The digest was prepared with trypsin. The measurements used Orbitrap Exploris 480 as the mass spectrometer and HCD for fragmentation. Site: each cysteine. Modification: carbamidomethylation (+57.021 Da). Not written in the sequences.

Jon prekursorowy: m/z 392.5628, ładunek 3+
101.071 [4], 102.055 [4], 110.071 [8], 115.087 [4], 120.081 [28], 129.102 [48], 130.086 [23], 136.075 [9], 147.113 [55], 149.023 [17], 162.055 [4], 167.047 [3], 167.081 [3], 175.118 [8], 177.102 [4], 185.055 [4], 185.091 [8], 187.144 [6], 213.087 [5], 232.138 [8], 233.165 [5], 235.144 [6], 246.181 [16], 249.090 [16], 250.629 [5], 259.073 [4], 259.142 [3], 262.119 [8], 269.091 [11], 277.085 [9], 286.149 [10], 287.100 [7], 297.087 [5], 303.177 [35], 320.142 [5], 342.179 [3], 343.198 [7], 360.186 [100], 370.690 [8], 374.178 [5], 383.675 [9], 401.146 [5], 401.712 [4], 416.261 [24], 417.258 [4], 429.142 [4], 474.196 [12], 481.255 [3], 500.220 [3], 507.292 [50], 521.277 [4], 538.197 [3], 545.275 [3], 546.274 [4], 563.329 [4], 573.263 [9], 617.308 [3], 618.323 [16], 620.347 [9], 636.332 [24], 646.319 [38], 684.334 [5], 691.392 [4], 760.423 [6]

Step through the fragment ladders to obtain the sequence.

Converting the precursor at m/z 392.5628 (3+) to neutral mass gives 1174.667 Da.

y ions read from the C-terminal end; the starting point is water plus a proton (19.018):
y1 175.118: +156.100 = R
y2 232.138: +57.020 = G
y3 303.177: +71.039 = A
y4 416.261: +113.084 = L/I
y5 563.329: +147.068 = F
y6 620.347: +57.018 = G
y7 691.392: +71.045 = A
From: last y ion; to: whole peptide (MH+); difference: 484.28 = a gap (residues unknown)

The steps fix [484.28 Da]AGFLAGR, where a mass stands for residues that they leave open. Leu and Ile weigh the same, so both are written L.

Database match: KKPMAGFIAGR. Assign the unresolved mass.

484.28 = KKPM (calculated 484.283)
Total: 1174.664 Da calculated, 1174.667 Da from the precursor.

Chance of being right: 0.99
Marked peaks:
ion	m/z
imm F	120.081
b2²⁺	129.102
y1	175.118
y2	232.138
y3-NH3	286.149
y3	303.177
y4	416.261
y5	563.329
internal PMAGFI	617.308
y6	620.347
y7	691.392
b7	760.423